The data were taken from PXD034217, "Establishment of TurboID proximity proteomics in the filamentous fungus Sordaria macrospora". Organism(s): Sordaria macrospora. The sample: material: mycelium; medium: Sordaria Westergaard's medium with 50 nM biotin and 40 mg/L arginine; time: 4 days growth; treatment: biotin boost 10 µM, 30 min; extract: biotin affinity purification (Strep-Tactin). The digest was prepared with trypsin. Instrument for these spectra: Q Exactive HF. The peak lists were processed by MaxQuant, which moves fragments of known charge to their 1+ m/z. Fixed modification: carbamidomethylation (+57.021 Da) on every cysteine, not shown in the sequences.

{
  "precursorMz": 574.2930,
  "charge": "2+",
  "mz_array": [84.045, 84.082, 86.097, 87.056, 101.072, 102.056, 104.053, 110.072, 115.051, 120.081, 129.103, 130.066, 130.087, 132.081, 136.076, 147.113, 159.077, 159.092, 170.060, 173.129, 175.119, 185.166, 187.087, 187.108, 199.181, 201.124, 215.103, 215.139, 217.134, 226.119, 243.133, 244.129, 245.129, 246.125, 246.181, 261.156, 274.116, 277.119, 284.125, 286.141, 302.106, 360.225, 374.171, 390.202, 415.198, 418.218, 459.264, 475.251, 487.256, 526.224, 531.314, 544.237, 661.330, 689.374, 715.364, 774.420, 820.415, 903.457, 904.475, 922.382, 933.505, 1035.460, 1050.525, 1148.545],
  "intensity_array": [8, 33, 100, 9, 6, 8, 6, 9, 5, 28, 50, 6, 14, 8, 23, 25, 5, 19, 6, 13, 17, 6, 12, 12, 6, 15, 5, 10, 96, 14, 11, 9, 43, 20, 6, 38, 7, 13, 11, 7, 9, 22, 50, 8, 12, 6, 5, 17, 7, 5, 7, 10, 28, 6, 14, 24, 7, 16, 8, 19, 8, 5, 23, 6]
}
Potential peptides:
1) PFEIWDVNK (99%)
Chemical formula: C55H78N12O15; Monoisotopic mass: 1146.5710 Da; Mass error: +0.4 ppm; Matched intensity: 71%; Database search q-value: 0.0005; Source protein: Uncharacterized protein (SMACR_06411, A0A8S8ZEP7); Location: 339-347; Observed mass: 1146.571 Da; Termini: one end was not made by the enzyme; Residues whose order the peaks leave open: none
Interpreted peaks:
84.045,imm. E-H2O
84.082,imm. K-NH3
86.097,imm. L/I
87.056,imm. N
102.056,imm. E
120.081,imm. F
129.103,y1-H2O
130.087,y1-NH3
147.113,y1
159.092,imm. W
187.108,internal DV-CO
215.103,internal DV
215.139,internal EI-CO
217.134,a2
243.133,internal EI
244.129,y2-NH3
245.129,b2
261.156,y2
277.119,internal FE
360.225,y3
374.171,b3
390.202,internal FEI
415.198,internal IWD
459.264,a4
475.251,y4
487.256,b4
544.237,internal EIWD
661.330,y5
774.420,y6
903.457,y7
1050.525,y8